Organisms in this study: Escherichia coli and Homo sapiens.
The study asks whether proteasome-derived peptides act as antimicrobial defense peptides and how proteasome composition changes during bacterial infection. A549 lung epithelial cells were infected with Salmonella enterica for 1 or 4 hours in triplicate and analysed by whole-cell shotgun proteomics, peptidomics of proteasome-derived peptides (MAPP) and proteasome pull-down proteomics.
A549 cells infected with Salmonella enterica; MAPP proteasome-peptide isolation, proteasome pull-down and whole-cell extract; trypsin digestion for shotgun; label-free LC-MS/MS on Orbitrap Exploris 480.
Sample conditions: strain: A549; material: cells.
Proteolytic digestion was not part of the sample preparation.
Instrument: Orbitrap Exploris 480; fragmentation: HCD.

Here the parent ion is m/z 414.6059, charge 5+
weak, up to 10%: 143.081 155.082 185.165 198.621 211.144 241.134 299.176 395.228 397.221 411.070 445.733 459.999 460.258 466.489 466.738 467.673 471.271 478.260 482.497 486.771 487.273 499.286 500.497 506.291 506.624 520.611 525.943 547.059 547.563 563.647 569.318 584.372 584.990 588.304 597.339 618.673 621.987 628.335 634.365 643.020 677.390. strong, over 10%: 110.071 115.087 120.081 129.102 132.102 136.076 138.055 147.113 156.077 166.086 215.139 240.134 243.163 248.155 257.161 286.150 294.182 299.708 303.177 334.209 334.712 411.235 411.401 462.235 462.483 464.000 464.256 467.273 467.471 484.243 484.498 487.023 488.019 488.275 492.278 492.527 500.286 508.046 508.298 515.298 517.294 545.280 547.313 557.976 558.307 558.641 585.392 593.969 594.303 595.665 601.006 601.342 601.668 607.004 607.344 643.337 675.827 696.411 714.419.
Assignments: {"147.113": "y1 +K", "294.182": "y2 +F", "395.228": "y3 +T", "545.280": "y10(2+)", "675.827": "y13(2+) +GFG", "525.943": "y15(3+) +PK", "593.969": "y17(3+) +FG", "143.081": "b2 +AA", "484.243": "b15(3+)", "129.102": "y1-H2O", "115.087": "a2", "110.071": "immonium H", "120.081": "immonium F", "594.303": "y17(3+) 13C"}
Plausible peptides: {"AAM(ox)FGPKGFGRGGAESHTFK": "probable, 90%"}
Mods: oxidation on M3
Calculated mass: 2067.9949 Da
Error: -0.8 ppm
Protein match: Cysteine-rich protein 1 (CRIP1, P50238)
Protein positions: 58-77
Protein's organism: Homo sapiens
Observed mass: 2067.993 Da
Residues whose order the peaks leave open: F4-G5, P6-K7, G8-G10, R11-E15, S16-H17